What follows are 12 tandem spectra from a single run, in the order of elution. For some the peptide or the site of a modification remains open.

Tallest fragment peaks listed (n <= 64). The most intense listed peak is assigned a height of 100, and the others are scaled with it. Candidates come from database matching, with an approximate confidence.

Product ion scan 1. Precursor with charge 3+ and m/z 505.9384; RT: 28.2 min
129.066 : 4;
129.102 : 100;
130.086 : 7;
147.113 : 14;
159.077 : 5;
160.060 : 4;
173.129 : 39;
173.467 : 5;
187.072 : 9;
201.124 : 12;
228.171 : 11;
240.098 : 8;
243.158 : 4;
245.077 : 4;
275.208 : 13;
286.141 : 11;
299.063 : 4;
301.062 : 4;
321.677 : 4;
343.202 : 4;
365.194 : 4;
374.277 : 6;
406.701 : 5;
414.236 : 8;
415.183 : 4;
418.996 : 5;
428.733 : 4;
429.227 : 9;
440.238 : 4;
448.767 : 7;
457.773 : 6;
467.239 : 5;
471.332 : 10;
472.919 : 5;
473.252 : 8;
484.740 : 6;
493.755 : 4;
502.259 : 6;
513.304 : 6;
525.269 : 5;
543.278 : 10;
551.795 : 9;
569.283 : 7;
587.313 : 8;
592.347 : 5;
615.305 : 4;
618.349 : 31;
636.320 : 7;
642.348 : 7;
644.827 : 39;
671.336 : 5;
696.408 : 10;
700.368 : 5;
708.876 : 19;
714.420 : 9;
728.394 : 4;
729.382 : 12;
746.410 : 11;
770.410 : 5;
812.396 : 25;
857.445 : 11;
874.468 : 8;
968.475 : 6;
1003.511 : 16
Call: unassigned

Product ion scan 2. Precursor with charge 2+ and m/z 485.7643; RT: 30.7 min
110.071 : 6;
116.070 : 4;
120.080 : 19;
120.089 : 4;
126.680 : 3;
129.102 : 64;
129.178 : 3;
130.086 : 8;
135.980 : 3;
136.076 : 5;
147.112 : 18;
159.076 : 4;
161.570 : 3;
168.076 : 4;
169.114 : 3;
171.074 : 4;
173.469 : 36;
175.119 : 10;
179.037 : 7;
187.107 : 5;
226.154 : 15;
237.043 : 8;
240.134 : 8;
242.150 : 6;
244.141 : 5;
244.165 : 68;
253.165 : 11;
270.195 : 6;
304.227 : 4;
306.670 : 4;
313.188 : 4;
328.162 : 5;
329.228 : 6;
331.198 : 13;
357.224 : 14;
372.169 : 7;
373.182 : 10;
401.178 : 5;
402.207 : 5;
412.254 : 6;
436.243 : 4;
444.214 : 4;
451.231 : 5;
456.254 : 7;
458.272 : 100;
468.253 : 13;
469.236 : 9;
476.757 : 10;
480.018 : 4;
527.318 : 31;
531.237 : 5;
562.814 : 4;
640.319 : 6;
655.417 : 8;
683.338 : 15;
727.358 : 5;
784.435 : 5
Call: (+27.99)-ASEKPVSPK
Reliability: highly likely
Molecular formula: C42H71N11O15 | Mass error: +1.0 ppm | Protein: Rho guanine nucleotide exchange factor 7 (ARHGEF7, Q14155) | Position in protein: 243-251 | Protein's organism: Homo sapiens
Ions assigned: 147.112 (y1), 244.165 (y2), 331.198 (y3), 527.318 (y5), 655.417 (y6), 436.243 (y8^2), 444.214 (b4), 640.319 (b6), 727.358 (b7), 129.102 (y1-H2O), 130.086 (y1-NH3), 226.154 (y2-H2O), 313.188 (y3-H2O), 412.254 (y4-H2O), 159.076 (a2), 476.757 (precursor-H2O^2)

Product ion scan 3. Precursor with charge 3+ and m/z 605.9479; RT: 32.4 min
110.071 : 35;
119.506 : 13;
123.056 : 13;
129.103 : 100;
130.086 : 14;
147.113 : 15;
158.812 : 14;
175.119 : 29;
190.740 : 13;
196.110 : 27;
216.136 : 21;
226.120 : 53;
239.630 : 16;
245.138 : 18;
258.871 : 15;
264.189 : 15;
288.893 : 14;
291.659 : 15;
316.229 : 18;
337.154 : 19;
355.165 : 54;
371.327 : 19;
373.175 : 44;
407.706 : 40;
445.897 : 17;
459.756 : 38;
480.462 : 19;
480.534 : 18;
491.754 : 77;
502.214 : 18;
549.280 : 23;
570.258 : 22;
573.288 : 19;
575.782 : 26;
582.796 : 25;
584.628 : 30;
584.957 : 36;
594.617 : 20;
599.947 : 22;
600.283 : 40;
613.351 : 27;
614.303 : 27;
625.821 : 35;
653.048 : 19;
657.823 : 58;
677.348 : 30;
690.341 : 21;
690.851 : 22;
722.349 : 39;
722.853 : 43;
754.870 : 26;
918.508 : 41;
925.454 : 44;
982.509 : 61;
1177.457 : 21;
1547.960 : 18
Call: (+27.99)-SKEESSGTPAHQM(+15.99)NLR
Reliability: highly likely
Molecular formula: C72H118N24O29S | Mass error: +0.1 ppm | Protein: Fermitin family homolog 2 (FERMT2, Q96AC1) | Position in protein: 409-424 | Protein's organism: Homo sapiens
Ions assigned: 175.119 (y1), 549.280 (y4), 677.348 (y5), 407.706 (y6^2), 982.509 (y8), 491.754 (y8^2), 614.303 (y11^2), 657.823 (y12^2), 722.349 (y13^2), 373.175 (b3), 502.214 (b4), 570.258 (b11^2), 613.351 (y5-CH4SO), 459.756 (y8-CH4SO^2), 625.821 (y12-CH4SO^2), 690.341 (y13-CH4SO^2), 226.120 (b2-H2O), 355.165 (b3-H2O), 216.136 (a2), 599.947 (precursor-H2O^3), 600.283 (precursor-NH3^3), 110.071 (Imm-H), 722.853 (y13^2+i)

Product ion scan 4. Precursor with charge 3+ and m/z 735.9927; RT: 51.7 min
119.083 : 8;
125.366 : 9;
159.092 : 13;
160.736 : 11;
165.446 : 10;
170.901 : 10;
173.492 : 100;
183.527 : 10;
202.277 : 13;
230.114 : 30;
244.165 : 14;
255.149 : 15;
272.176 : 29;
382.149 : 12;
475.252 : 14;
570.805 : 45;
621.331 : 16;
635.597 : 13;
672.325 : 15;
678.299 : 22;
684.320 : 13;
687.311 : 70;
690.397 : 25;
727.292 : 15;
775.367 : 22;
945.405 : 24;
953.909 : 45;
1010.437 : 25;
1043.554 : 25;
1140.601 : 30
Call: WLNSGRGDEASEEGQN(+0.98)GSSPK
Reliability: highly likely
Molecular formula: C89H136N28O38 | Mass error: -0.3 ppm | Protein: Alpha-adducin (ADD1, P35611) | Position in protein: 447-467 | Protein's organism: Homo sapiens
Ions assigned: 244.165 (y2), 475.252 (y5), 775.367 (y8), 953.909 (y19^2), 1010.437 (y20^2), 945.405 (y19-NH3^2), 272.176 (a2), 159.092 (Imm-W)

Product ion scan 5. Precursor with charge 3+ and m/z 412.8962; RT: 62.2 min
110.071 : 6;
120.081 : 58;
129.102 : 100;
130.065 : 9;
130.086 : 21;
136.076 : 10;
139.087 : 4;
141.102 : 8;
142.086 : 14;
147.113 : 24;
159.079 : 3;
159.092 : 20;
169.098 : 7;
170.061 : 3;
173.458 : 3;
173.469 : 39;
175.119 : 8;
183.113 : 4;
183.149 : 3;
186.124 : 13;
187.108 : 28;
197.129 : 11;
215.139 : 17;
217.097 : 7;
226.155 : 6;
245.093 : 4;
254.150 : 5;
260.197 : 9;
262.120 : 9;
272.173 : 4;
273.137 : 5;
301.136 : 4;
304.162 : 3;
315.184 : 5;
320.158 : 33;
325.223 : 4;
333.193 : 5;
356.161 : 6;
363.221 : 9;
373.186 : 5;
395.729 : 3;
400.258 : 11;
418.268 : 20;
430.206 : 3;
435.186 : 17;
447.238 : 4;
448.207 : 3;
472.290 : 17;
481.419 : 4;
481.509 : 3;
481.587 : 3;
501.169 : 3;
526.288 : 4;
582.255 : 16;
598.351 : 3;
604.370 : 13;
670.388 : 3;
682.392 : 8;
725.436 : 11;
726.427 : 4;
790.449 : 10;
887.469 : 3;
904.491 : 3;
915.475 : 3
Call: GKFNWK(+58.01)GTIK
Reliability: more likely than not
Ions assigned: 147.113 (y1), 260.197 (y2), 418.268 (y4), 604.370 (y5), 790.449 (y6), 395.729 (y6^2), 904.491 (y7), 526.288 (y8^2), 186.124 (b2), 333.193 (b3), 447.238 (b4), 129.102 (y1-H2O), 130.086 (y1-NH3), 400.258 (y4-H2O), 887.469 (y7-NH3), 169.098 (b2-NH3), 315.184 (b3-H2O), 430.206 (b4-NH3), 120.081 (Imm-F), 159.092 (Imm-W)

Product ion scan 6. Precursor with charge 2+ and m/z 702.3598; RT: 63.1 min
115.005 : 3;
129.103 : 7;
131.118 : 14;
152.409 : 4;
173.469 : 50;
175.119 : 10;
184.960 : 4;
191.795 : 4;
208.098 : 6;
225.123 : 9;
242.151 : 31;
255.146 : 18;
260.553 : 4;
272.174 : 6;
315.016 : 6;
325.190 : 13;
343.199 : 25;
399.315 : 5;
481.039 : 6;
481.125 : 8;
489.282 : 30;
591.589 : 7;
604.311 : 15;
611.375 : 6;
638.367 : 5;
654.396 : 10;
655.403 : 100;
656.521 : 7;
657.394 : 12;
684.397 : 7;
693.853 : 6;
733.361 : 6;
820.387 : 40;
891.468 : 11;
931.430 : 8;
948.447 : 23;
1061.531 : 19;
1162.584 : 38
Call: LQTLQSEN(+0.98)SNLR
Reliability: almost certain
Molecular formula: C57H98N18O23 | Mass error: -0.1 ppm | Protein: ARF GTPase-activating protein GIT2 (GIT2, Q14161) | Position in protein: 465-476 | Protein's organism: Homo sapiens
Ions assigned: 175.119 (y1), 489.282 (y4), 604.311 (y5), 733.361 (y6), 820.387 (y7), 948.447 (y8), 1061.531 (y9), 1162.584 (y10), 242.151 (b2), 343.199 (b3), 931.430 (y8-NH3), 225.123 (b2-NH3), 325.190 (b3-H2O), 693.853 (precursor-NH3^2)

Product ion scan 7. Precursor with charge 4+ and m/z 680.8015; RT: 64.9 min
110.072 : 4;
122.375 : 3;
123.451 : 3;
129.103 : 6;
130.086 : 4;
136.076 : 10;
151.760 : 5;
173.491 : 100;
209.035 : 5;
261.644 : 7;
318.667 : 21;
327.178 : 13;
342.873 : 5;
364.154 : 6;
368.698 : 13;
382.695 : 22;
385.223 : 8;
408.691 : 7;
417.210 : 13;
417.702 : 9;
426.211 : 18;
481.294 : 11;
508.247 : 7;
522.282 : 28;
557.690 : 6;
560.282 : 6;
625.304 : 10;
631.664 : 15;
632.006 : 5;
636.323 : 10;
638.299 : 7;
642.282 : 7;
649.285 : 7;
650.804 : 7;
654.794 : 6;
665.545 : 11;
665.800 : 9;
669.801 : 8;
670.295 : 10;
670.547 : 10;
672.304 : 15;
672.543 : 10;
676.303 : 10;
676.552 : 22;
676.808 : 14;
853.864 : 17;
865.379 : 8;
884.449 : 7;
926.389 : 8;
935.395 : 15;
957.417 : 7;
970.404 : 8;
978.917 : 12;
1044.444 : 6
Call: RVEHNQSYSQAGITETEWTSGSSK with a calcium ion in place of two protons (+37.947 Da) (unlocalised)
Reliability: about even
Ions assigned: 853.864 (y16^2), 935.395 (y17^2), 978.917 (y18^2), 385.223 (b3), 522.282 (b4), 261.644 (b4^2), 636.323 (b5), 318.667 (b5^2), 382.695 (b6^2), 426.211 (b7^2), 650.804 (b11^2), 129.103 (y1-H2O), 130.086 (y1-NH3), 926.389 (y17-H2O^2), 970.404 (y18-NH3^2), 417.210 (b7-H2O^2), 417.702 (b7-NH3^2), 676.303 (precursor-H2O^4), 676.552 (precursor-NH3^4), 110.072 (Imm-H), 136.076 (Imm-Y), 676.808 (precursor-NH3^4+i)

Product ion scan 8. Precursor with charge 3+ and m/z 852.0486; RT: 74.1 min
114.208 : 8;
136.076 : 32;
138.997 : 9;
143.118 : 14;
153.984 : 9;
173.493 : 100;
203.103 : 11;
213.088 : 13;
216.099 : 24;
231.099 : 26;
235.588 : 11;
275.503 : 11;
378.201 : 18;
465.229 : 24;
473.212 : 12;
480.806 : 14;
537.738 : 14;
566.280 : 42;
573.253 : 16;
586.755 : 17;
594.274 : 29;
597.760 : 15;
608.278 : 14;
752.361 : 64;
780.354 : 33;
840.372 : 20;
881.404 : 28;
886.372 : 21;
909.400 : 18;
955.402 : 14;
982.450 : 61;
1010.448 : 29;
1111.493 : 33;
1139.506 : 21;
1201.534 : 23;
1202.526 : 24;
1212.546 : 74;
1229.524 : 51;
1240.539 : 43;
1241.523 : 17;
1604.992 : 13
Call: VEHNQS(+27.99)YSQAGITETEWTSGSSK
Reliability: more likely than not
Could also be: VEHNQSYS(+27.99)QAGITETEWTSGSSK, less likely
Protein: Lamina-associated polypeptide 2, isoforms beta/gamma (TMPO, P42167) | Position in protein: 217-239 | Protein's organism: Homo sapiens
Ions assigned, assuming the first: 378.201 (y4), 465.229 (y5), 566.280 (y6), 752.361 (y7), 881.404 (y8), 982.450 (y9), 1111.493 (y10), 1212.546 (y11), 608.278 (b5), 886.372 (b7), 586.755 (b10^2), 1229.524 (b11), 955.402 (b8-H2O), 1201.534 (a11), 203.103 (internal TE-CO), 213.088 (internal TE-H2O), 216.099 (internal SQ), 231.099 (internal TE), 136.076 (Imm-Y)

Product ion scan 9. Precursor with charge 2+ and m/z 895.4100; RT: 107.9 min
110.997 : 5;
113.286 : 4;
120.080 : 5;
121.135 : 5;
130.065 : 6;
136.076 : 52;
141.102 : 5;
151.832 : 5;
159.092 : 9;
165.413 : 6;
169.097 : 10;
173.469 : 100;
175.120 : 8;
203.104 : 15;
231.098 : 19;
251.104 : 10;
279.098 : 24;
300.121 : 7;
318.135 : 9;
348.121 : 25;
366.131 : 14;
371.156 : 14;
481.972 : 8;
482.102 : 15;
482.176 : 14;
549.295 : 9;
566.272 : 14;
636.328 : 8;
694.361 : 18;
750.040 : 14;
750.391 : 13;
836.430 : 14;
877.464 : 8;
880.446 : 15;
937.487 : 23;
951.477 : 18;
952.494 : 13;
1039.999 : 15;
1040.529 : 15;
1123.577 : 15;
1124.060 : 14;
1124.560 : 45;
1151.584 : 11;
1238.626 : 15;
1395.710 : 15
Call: TESAYDWTSLSSS(+27.99)SIK
Reliability: less likely
Could also be: TESAYDWTSLSSSS(+27.99)IK, less likely; TESAYDWTSLSS(+27.99)SSIK, less likely
Ions assigned, assuming the first: 549.295 (y5), 636.328 (y6), 836.430 (y8), 937.487 (y9), 1123.577 (y10), 1238.626 (y11), 231.098 (b2), 318.135 (b3), 300.121 (b3-H2O), 371.156 (b4-H2O), 203.104 (a2), 136.076 (Imm-Y), 159.092 (Imm-W)

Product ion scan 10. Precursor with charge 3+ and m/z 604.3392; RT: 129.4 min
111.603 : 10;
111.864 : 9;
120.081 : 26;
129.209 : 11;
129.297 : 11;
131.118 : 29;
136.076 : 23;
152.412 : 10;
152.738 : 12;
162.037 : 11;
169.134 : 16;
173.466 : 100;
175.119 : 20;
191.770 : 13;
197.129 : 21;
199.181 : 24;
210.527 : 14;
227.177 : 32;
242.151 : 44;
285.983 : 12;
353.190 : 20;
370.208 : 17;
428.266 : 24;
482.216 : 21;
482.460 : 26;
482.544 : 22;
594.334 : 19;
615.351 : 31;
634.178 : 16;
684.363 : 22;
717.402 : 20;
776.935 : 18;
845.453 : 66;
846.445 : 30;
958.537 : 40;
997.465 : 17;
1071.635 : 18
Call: IQQLQEILQDLQK(+58.01)R
Reliability: more likely than not
Ions assigned: 175.119 (y1), 717.402 (y5), 845.453 (y6), 958.537 (y7), 1071.635 (y8), 242.151 (b2), 370.208 (b3), 776.935 (y12-NH3^2), 353.190 (b3-NH3), 594.334 (b5-NH3)

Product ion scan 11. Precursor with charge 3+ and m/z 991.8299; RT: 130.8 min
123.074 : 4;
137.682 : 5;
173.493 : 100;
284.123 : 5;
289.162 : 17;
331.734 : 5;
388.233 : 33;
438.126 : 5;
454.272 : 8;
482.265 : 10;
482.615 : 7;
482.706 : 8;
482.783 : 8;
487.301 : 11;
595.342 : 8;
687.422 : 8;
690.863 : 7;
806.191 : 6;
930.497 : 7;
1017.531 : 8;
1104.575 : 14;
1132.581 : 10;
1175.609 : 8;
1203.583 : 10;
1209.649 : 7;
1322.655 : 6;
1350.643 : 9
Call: IDGPVIS(+27.99)ESTPIAETIM(+15.99)ASSNESLVVNR
Reliability: less likely
Could also be: IDGPVISES(+27.99)TPIAETIM(+15.99)ASSNESLVVNR, less likely; IDGPVISESTPIAET(+27.99)IM(+15.99)ASSNESLVVNR, less likely
Ions assigned, assuming the first: 289.162 (y2), 388.233 (y3), 487.301 (y4), 687.422 (y6), 930.497 (y8), 1017.531 (y9), 1104.575 (y10), 1175.609 (y11), 1322.655 (y12), 1132.581 (y21^2), 482.265 (b5), 595.342 (b6), 454.272 (a5)

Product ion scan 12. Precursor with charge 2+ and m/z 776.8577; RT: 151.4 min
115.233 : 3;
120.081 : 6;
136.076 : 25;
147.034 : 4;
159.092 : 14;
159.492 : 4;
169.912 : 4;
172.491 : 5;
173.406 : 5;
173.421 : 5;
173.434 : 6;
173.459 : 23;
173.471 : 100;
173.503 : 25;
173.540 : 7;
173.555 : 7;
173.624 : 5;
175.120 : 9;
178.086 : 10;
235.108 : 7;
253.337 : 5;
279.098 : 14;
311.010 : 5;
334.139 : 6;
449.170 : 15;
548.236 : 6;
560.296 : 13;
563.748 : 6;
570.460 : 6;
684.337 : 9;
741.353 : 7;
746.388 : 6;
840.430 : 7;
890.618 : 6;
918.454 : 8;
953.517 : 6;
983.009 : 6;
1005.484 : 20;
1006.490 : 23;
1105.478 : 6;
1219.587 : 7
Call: (+27.99)-AAYDVSSFSFFQR
Reliability: highly likely
Molecular formula: C72H97N17O22 | Mass error: +0.9 ppm | Protein: Synaptobrevin homolog YKT6 (YKT6, O15498) | Position in protein: 21-33 | Protein's organism: Homo sapiens
Ions assigned: 175.120 (y1), 918.454 (y7), 1005.484 (y8), 1219.587 (y10), 334.139 (b3), 449.170 (b4), 548.236 (b5), 120.081 (Imm-F), 136.076 (Imm-Y), 1006.490 (y8+i)

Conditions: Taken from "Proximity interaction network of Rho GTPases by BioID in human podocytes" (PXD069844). Sample: Homo sapiens. Enzyme used for proteolysis: trypsin. Mass spectrometer: Orbitrap Fusion.